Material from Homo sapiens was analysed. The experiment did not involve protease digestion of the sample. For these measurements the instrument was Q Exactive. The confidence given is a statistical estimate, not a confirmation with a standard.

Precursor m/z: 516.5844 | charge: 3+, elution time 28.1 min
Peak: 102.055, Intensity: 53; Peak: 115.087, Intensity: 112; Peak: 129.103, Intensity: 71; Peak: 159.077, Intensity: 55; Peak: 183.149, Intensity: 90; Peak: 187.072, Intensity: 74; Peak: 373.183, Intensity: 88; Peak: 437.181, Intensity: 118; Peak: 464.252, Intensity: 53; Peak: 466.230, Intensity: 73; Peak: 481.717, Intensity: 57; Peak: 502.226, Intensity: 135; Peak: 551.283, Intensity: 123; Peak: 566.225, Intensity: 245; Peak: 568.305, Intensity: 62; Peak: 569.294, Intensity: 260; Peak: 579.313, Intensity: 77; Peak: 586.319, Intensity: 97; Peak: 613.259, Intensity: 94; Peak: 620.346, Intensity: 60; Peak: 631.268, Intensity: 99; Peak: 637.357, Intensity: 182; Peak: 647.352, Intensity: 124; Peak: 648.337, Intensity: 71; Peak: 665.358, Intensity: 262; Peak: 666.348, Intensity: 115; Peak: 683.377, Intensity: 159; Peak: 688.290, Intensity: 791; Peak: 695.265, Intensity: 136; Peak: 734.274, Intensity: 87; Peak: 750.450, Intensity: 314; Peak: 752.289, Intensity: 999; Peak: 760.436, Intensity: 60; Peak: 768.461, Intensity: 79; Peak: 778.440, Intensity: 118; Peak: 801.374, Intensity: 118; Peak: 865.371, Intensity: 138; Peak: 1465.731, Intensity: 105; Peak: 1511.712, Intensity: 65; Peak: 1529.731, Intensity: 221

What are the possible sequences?
QEKLSPLGEEM[Oxidation]RD (very strong, 99%)

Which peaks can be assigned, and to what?
102.06 -> immonium E | 159.08 -> internal GE-CO | 187.07 -> internal GE | 373.18 -> y3-CH4SO | 437.18 -> y3 | 481.72 -> y8^2 | 502.23 -> y4-CH4SO | 566.23 -> y4 | 568.31 -> b5-H2O | 569.29 -> b5-NH3 | 586.32 -> b5 | 631.27 -> y5-CH4SO | 665.36 -> b6-H2O | 666.35 -> b6-NH3 | 683.38 -> b6 | 688.29 -> y6-CH4SO | 695.27 -> y5 | 734.27 -> y6-H2O | 752.29 -> y6 | 778.44 -> b7-H2O | 801.37 -> y7-CH4SO | 865.37 -> y7

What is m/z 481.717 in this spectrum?
What appears at m/z 481.717 is y8^2, namely the last 8 residues (PLGEEMRD), charge 2+.